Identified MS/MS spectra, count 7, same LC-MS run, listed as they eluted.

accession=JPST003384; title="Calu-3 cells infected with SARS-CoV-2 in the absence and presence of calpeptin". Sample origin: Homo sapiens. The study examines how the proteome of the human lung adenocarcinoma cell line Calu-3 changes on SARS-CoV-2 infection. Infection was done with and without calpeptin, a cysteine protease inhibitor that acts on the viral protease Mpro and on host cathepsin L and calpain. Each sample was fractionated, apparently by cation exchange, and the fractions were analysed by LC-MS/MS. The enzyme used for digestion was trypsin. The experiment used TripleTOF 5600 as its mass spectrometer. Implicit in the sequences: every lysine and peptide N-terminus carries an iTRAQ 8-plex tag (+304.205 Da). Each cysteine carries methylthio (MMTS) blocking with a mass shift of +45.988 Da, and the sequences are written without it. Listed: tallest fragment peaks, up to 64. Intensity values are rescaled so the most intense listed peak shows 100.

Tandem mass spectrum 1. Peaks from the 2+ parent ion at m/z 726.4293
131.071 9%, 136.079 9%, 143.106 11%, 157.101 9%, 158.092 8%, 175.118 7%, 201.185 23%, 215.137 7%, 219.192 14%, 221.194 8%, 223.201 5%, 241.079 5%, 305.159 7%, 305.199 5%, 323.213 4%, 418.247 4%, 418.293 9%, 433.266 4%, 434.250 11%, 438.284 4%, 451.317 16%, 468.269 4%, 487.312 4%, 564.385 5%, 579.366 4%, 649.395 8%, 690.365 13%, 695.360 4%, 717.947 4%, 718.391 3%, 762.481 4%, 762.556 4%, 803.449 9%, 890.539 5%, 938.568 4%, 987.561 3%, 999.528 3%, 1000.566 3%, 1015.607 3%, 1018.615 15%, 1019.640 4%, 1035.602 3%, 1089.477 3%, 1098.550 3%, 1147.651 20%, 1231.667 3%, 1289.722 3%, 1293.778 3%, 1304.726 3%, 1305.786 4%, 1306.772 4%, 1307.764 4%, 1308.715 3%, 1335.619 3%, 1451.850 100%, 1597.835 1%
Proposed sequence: EQQILTLFR (0.99)
PTMs: only the fixed ones | Chemical formula: C59[13C]7H110N17[15N]O18 | Precursor mass error: -0.7 ppm | Backbone bonds with an ion: 5 of 8 | Source protein: Endoribonuclease LACTB2 (LACTB2, Q53H82)
Ion assignments:
131.071 9% <?>, 136.079 9% <?>, 143.106 11% <?>, 157.101 9% <?>, 158.092 8% <y1-NH3+>, 175.118 7% <y1+>, 201.185 23% <?>, 215.137 7% <?>, 219.192 14% <?>, 221.194 8% <?>, 223.201 5% <?>, 241.079 5% <?>, 305.159 7% <y2-NH3+>, 305.199 5% <?>, 323.213 4% <?>, 418.247 4% <y3-NH3+>, 418.293 9% <?>, 433.266 4% <?>, 434.250 11% <b1+>, 438.284 4% <?>, 451.317 16% <?>, 468.269 4% <?>, 487.312 4% <?>, 564.385 5% <?>, 579.366 4% <?>, 649.395 8% <y5+>, 690.365 13% <b3+>, 695.360 4% <?>, 717.947 4% <?>, 718.391 3% <?>, 762.481 4% <y6+>, 762.556 4% <?>, 803.449 9% <b4+>, 890.539 5% <y7+>, 938.568 4% <?>, 987.561 3% <?>, 999.528 3% <?>, 1000.566 3% <b6-NH3+>, 1015.607 3% <?>, 1018.615 15% <?>, 1019.640 4% <?>, 1035.602 3% <?>, 1089.477 3% <?>, 1098.550 3% <?>, 1147.651 20% <?>, 1231.667 3% <?>, 1289.722 3% <?>, 1293.778 3% <?>, 1304.726 3% <?>, 1305.786 4% <?>, 1306.772 4% <?>, 1307.764 4% <?>, 1308.715 3% <?>, 1335.619 3% <?>, 1451.850 100% <?>, 1597.835 1% <?>

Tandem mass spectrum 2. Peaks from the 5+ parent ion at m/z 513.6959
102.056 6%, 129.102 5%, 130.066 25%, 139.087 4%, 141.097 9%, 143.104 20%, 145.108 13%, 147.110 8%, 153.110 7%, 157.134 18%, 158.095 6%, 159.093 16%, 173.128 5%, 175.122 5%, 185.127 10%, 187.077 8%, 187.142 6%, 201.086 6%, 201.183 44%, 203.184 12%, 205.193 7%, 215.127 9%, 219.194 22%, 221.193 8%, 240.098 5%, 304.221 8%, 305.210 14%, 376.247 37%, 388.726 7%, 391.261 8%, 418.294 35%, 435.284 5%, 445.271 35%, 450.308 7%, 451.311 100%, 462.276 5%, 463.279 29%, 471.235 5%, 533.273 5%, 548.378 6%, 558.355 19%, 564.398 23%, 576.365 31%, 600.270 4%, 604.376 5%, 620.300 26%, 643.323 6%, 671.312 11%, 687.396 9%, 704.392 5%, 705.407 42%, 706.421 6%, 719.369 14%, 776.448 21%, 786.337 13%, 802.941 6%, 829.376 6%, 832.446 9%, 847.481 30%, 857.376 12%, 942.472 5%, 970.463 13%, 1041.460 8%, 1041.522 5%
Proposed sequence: ASLEAAIADAEQRGELAIK (0.99)
PTMs: only the fixed ones | Chemical formula: C97[13C]14H190N30[15N]2O36 | Precursor mass error: +0.0 ppm | Backbone bonds with an ion: 9 of 18 | Source protein: Keratin, type II cytoskeletal 8 (KRT8, P05787)
Ion assignments:
102.056 6% <immonium E>, 129.102 5% <?>, 130.066 25% <?>, 139.087 4% <?>, 141.097 9% <?>, 143.104 20% <?>, 145.108 13% <?>, 147.110 8% <?>, 153.110 7% <?>, 157.134 18% <int(AI-CO)>, 158.095 6% <?>, 159.093 16% <?>, 173.128 5% <?>, 175.122 5% <?>, 185.127 10% <int(AI)>, 187.077 8% <?>, 187.142 6% <?>, 201.086 6% <int(EA)>, 201.183 44% <?>, 203.184 12% <?>, 205.193 7% <?>, 215.127 9% <?>, 219.194 22% <?>, 221.193 8% <?>, 240.098 5% <?>, 304.221 8% <?>, 305.210 14% <intact tag>, 376.247 37% <b1+>, 388.726 7% <?>, 391.261 8% <?>, 418.294 35% <?>, 435.284 5% <a2+>, 445.271 35% <b2-H2O+>, 450.308 7% <?>, 451.311 100% <y1+>, 462.276 5% <?>, 463.279 29% <b2+>, 471.235 5% <?>, 533.273 5% <?>, 548.378 6% <a3+>, 558.355 19% <b3-H2O+>, 564.398 23% <y2+>, 576.365 31% <b3+>, 600.270 4% <?>, 604.376 5% <?>, 620.300 26% <?>, 643.323 6% <?>, 671.312 11% <?>, 687.396 9% <b4-H2O+>, 704.392 5% <?>, 705.407 42% <b4+>, 706.421 6% <?>, 719.369 14% <?>, 776.448 21% <b5+>, 786.337 13% <?>, 802.941 6% <y12++>, 829.376 6% <?>, 832.446 9% <?>, 847.481 30% <b6+>, 857.376 12% <?>, 942.472 5% <?>, 970.463 13% <?>, 1041.460 8% <?>, 1041.522 5% <?>

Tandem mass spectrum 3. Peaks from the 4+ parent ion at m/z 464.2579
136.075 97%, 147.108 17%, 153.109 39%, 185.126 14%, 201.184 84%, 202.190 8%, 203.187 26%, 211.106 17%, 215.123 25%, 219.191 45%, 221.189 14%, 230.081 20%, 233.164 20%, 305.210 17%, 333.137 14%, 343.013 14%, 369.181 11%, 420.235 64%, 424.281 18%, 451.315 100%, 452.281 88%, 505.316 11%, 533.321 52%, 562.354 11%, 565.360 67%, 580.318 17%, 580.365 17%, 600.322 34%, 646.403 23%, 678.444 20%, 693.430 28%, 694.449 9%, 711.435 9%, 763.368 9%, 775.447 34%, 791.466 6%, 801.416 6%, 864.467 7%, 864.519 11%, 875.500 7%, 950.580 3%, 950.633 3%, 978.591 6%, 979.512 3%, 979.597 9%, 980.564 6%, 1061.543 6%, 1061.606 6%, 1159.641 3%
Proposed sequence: FLLADNLYCK (0.99)
PTMs: only the fixed ones | Chemical formula: C71[13C]14H136N18[15N]2O21S2 | Precursor mass error: -0.8 ppm | Backbone bonds with an ion: 7 of 9 | Source protein: Prefoldin subunit 3 (VBP1, P61758)
Ion assignments:
136.075 97% <immonium Y>, 147.108 17% <?>, 153.109 39% <?>, 185.126 14% <?>, 201.184 84% <?>, 202.190 8% <?>, 203.187 26% <?>, 211.106 17% <?>, 215.123 25% <?>, 219.191 45% <?>, 221.189 14% <?>, 230.081 20% <?>, 233.164 20% <?>, 305.210 17% <intact tag>, 333.137 14% <?>, 343.013 14% <?>, 369.181 11% <?>, 420.235 64% <?>, 424.281 18% <a1+>, 451.315 100% <y1+>, 452.281 88% <b1+>, 505.316 11% <?>, 533.321 52% <?>, 562.354 11% <?>, 565.360 67% <b2+>, 580.318 17% <?>, 580.365 17% <?>, 600.322 34% <y2+>, 646.403 23% <?>, 678.444 20% <b3+>, 693.430 28% <?>, 694.449 9% <?>, 711.435 9% <?>, 763.368 9% <y3+>, 775.447 34% <?>, 791.466 6% <?>, 801.416 6% <?>, 864.467 7% <?>, 864.519 11% <b5+>, 875.500 7% <?>, 950.580 3% <?>, 950.633 3% <?>, 978.591 6% <?>, 979.512 3% <?>, 979.597 9% <?>, 980.564 6% <?>, 1061.543 6% <?>, 1061.606 6% <?>, 1159.641 3% <?>

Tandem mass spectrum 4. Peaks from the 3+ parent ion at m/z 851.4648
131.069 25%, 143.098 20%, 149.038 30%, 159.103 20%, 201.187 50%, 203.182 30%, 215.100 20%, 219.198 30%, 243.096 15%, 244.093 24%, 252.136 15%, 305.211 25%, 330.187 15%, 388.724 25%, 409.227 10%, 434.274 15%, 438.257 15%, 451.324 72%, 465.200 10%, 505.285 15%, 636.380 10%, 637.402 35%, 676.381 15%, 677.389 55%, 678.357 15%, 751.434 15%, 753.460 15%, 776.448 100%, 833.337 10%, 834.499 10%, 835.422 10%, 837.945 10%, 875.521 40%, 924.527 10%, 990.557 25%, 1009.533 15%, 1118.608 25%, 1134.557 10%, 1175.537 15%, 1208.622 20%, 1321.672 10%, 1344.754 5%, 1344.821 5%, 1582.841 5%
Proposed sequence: EATAVVDQILAQEENWK (0.99)
PTMs: only the fixed ones | Chemical formula: C99[13C]14H182N28[15N]2O36 | Precursor mass error: -0.7 ppm | Backbone bonds with an ion: 11 of 16 | Source protein: StAR-related lipid transfer protein 3 (STARD3, Q14849)
Ion assignments:
131.069 25% <?>, 143.098 20% <?>, 149.038 30% <?>, 159.103 20% <?>, 201.187 50% <?>, 203.182 30% <?>, 215.100 20% <?>, 219.198 30% <?>, 243.096 15% <?>, 244.093 24% <int(DQ)>, 252.136 15% <?>, 305.211 25% <?>, 330.187 15% <?>, 388.724 25% <?>, 409.227 10% <?>, 434.274 15% <?>, 438.257 15% <?>, 451.324 72% <y1+>, 465.200 10% <?>, 505.285 15% <b2+>, 636.380 10% <?>, 637.402 35% <y2+>, 676.381 15% <?>, 677.389 55% <b4+>, 678.357 15% <?>, 751.434 15% <y3+>, 753.460 15% <?>, 776.448 100% <b5+>, 833.337 10% <?>, 834.499 10% <?>, 835.422 10% <?>, 837.945 10% <?>, 875.521 40% <b6+>, 924.527 10% <?>, 990.557 25% <b7+>, 1009.533 15% <y5+>, 1118.608 25% <b8+>, 1134.557 10% <?>, 1175.537 15% <?>, 1208.622 20% <y7+>, 1321.672 10% <?>, 1344.754 5% <b10+>, 1344.821 5% <?>, 1582.841 5% <?>

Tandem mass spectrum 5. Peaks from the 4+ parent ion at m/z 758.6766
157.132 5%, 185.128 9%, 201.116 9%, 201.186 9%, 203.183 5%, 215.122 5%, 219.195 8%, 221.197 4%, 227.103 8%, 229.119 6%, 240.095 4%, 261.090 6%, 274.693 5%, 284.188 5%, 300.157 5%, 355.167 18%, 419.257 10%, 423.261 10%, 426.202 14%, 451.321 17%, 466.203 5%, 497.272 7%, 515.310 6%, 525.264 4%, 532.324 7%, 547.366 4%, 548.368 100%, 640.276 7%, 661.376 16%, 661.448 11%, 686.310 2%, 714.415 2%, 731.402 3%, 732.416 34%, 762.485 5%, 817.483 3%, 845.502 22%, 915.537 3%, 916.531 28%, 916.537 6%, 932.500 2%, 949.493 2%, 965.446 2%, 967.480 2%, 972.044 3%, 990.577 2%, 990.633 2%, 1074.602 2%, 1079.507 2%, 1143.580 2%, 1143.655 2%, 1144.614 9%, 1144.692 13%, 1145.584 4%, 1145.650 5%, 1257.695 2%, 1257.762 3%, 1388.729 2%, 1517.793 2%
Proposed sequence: NLEALALDLMEPEQAVDLTLPK (0.90)
PTMs: only the fixed ones | Chemical formula: C121[13C]14H227N31[15N]2O42S | Precursor mass error: +0.0 ppm | Backbone bonds with an ion: 10 of 21 | Source protein: X-ray repair cross-complementing protein 6 (XRCC6, P12956)
Ion assignments:
157.132 5% <int(AL-CO)>, 185.128 9% <int(AL)>, 201.116 9% <?>, 201.186 9% <?>, 203.183 5% <?>, 215.122 5% <?>, 219.195 8% <?>, 221.197 4% <?>, 227.103 8% <int(EP)>, 229.119 6% <int(LD)>, 240.095 4% <?>, 261.090 6% <int(ME)>, 274.693 5% <y2++>, 284.188 5% <?>, 300.157 5% <int(ALD)>, 355.167 18% <?>, 419.257 10% <b1+>, 423.261 10% <?>, 426.202 14% <?>, 451.321 17% <y1+>, 466.203 5% <?>, 497.272 7% <?>, 515.310 6% <b2-NH3+>, 525.264 4% <int(PEQAV)>, 532.324 7% <?>, 547.366 4% <?>, 548.368 100% <y2+>, 640.276 7% <?>, 661.376 16% <b3+>, 661.448 11% <y3+>, 686.310 2% <?>, 714.415 2% <b4-H2O+>, 731.402 3% <?>, 732.416 34% <b4+>, 762.485 5% <?>, 817.483 3% <?>, 845.502 22% <b5+>, 915.537 3% <?>, 916.531 28% <?>, 916.537 6% <b6+>, 932.500 2% <?>, 949.493 2% <?>, 965.446 2% <?>, 967.480 2% <?>, 972.044 3% <?>, 990.577 2% <?>, 990.633 2% <y6+>, 1074.602 2% <?>, 1079.507 2% <?>, 1143.580 2% <?>, 1143.655 2% <?>, 1144.614 9% <?>, 1144.692 13% <?>, 1145.584 4% <?>, 1145.650 5% <?>, 1257.695 2% <?>, 1257.762 3% <?>, 1388.729 2% <?>, 1517.793 2% <b11+>

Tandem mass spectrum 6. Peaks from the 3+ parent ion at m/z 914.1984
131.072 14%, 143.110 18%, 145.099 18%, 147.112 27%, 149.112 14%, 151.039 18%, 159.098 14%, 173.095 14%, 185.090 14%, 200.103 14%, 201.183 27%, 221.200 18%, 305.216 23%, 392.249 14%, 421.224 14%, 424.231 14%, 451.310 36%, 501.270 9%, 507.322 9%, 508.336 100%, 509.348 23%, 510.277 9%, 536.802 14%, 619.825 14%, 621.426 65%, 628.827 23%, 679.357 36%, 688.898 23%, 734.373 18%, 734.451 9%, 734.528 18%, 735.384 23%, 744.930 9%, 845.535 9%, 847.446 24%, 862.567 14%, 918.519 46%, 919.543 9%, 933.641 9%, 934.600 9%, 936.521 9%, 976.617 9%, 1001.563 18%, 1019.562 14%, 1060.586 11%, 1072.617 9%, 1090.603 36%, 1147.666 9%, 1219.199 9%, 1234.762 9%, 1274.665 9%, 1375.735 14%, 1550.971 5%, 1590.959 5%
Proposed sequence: SVENLATATTTLTSLAQLLGK (0.90)
PTMs: only the fixed ones | Chemical formula: C106[13C]14H210N30[15N]2O39 | Precursor mass error: -4.0 ppm | Backbone bonds with an ion: 9 of 20 | Source protein: GPI-anchor transamidase component PIGS (PIGS, Q96S52)
Ion assignments:
131.072 14% <?>, 143.110 18% <?>, 145.099 18% <?>, 147.112 27% <?>, 149.112 14% <?>, 151.039 18% <?>, 159.098 14% <?>, 173.095 14% <?>, 185.090 14% <?>, 200.103 14% <?>, 201.183 27% <?>, 221.200 18% <?>, 305.216 23% <?>, 392.249 14% <b1+>, 421.224 14% <?>, 424.231 14% <?>, 451.310 36% <y1+>, 501.270 9% <?>, 507.322 9% <?>, 508.336 100% <y2+>, 509.348 23% <?>, 510.277 9% <?>, 536.802 14% <?>, 619.825 14% <?>, 621.426 65% <y3+>, 628.827 23% <?>, 679.357 36% <?>, 688.898 23% <?>, 734.373 18% <?>, 734.451 9% <?>, 734.528 18% <?>, 735.384 23% <?>, 744.930 9% <?>, 845.535 9% <y5-NH3+>, 847.446 24% <?>, 862.567 14% <y5+>, 918.519 46% <b6+>, 919.543 9% <?>, 933.641 9% <?>, 934.600 9% <?>, 936.521 9% <?>, 976.617 9% <?>, 1001.563 18% <b7-H2O+>, 1019.562 14% <b7+>, 1060.586 11% <?>, 1072.617 9% <?>, 1090.603 36% <b8+>, 1147.666 9% <?>, 1219.199 9% <?>, 1234.762 9% <y9+>, 1274.665 9% <b10-H2O+>, 1375.735 14% <b11-H2O+>, 1550.971 5% <?>, 1590.959 5% <?>

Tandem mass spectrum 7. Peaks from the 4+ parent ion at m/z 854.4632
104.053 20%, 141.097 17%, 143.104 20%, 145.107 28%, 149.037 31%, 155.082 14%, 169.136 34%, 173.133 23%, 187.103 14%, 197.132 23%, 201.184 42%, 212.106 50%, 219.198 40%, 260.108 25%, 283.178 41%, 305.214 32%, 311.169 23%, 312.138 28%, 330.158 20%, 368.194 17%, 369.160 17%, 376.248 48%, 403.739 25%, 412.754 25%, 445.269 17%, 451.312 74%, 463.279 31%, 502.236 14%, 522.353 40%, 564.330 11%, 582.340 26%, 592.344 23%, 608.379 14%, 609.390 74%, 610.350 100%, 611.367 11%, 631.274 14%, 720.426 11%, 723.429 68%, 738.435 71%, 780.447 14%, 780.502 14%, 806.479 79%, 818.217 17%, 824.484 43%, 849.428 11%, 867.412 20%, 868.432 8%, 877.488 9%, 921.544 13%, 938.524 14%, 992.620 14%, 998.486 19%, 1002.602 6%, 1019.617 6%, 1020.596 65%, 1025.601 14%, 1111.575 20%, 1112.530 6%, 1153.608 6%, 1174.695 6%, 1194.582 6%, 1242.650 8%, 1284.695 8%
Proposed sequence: ASFITPVPGGVGPMTVAMLMQSTVESAK (0.90)
PTMs: only the fixed ones | Chemical formula: C137[13C]14H252N36[15N]2O44S3 | Precursor mass error: +0.4 ppm | Backbone bonds with an ion: 13 of 27 | Source protein: C-1-tetrahydrofolate synthase, cytoplasmic (MTHFD1, P11586)
Ion assignments:
104.053 20% <immonium M>, 141.097 17% <?>, 143.104 20% <?>, 145.107 28% <?>, 149.037 31% <?>, 155.082 14% <int(PG)>, 169.136 34% <?>, 173.133 23% <?>, 187.103 14% <?>, 197.132 23% <?>, 201.184 42% <?>, 212.106 50% <?>, 219.198 40% <?>, 260.108 25% <int(MQ)>, 283.178 41% <?>, 305.214 32% <intact tag>, 311.169 23% <int(VPGG)>, 312.138 28% <?>, 330.158 20% <?>, 368.194 17% <int(PGGVG)>, 369.160 17% <?>, 376.248 48% <b1+>, 403.739 25% <?>, 412.754 25% <?>, 445.269 17% <b2-H2O+>, 451.312 74% <y1+>, 463.279 31% <b2+>, 502.236 14% <?>, 522.353 40% <y2+>, 564.330 11% <?>, 582.340 26% <?>, 592.344 23% <b3-H2O+>, 608.379 14% <?>, 609.390 74% <y3+>, 610.350 100% <b3+>, 611.367 11% <?>, 631.274 14% <?>, 720.426 11% <y4-H2O+>, 723.429 68% <b4+>, 738.435 71% <y4+>, 780.447 14% <?>, 780.502 14% <?>, 806.479 79% <b5-H2O+>, 818.217 17% <?>, 824.484 43% <b5+>, 849.428 11% <?>, 867.412 20% <?>, 868.432 8% <?>, 877.488 9% <?>, 921.544 13% <b6+>, 938.524 14% <?>, 992.620 14% <?>, 998.486 19% <?>, 1002.602 6% <b7-H2O+>, 1019.617 6% <?>, 1020.596 65% <b7+>, 1025.601 14% <?>, 1111.575 20% <?>, 1112.530 6% <?>, 1153.608 6% <?>, 1174.695 6% <b9+>, 1194.582 6% <?>, 1242.650 8% <?>, 1284.695 8% <y9+>